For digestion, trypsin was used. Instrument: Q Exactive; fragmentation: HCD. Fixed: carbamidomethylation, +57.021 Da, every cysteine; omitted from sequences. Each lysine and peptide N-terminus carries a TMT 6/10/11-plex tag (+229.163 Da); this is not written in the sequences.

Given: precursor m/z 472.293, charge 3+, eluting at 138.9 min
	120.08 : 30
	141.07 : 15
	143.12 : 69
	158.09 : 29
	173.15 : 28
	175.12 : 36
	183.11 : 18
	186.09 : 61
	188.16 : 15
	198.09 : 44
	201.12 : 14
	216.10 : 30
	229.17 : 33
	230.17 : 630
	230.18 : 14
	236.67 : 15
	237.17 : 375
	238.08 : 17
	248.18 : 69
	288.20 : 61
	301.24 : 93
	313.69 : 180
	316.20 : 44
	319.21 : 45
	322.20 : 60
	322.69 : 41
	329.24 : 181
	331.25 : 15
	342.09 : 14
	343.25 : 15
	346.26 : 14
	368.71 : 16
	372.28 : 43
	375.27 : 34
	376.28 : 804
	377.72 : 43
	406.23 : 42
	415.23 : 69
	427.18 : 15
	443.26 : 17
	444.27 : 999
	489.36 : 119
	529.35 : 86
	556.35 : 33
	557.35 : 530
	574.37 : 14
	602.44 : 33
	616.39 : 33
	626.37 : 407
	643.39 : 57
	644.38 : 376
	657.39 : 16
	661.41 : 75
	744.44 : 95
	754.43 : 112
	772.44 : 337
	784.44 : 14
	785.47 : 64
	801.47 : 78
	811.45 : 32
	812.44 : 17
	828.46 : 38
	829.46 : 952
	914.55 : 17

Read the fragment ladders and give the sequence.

The neutral mass of the precursor (m/z 472.293, 3+) is 1413.857 Da.

The b series goes from the N-terminus, and its starting value is a proton (1.007):
b1 329.24: +328.23 = V with the terminal +229.16
b2 444.27: +115.03 = D
b3 557.35: +113.08 = L/I
b4 644.38: +87.03 = S
b5 772.44: +128.06 = Q
b6 829.46: +57.02 = G
From the last b ion to the whole peptide (MH+, less water): 567.39 = a gap, left open

Sequence with mass gaps: VDLSQG{567.39}. Mass does not tell L from I, so L stands for either.

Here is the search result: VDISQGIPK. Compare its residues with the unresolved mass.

Gap 567.39 -> IPK(tmt) (567.395)
Its calculated mass is 1413.860 Da, and the precursor gives 1413.857.

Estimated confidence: 99%
Peak assignments:
* 158.09 = internal QG-CO
* 183.11 = internal IS-H2O
* 186.09 = internal QG
* 198.09 = internal SQ-H2O
* 201.12 = internal IS
* 216.10 = internal SQ
* 230.17 = tag ion
* 237.17 = y2++
* 301.24 = a1
* 329.24 = b1
* 376.28 = y1
* 444.27 = b2
* 529.35 = a3
* 557.35 = b3
* 616.39 = a4
* 626.37 = b4-H2O
* 644.38 = b4
* 744.44 = a5
* 754.43 = b5-H2O
* 772.44 = b5
* 801.47 = a6
* 811.45 = b6-H2O
* 812.44 = b6-NH3
* 829.46 = b6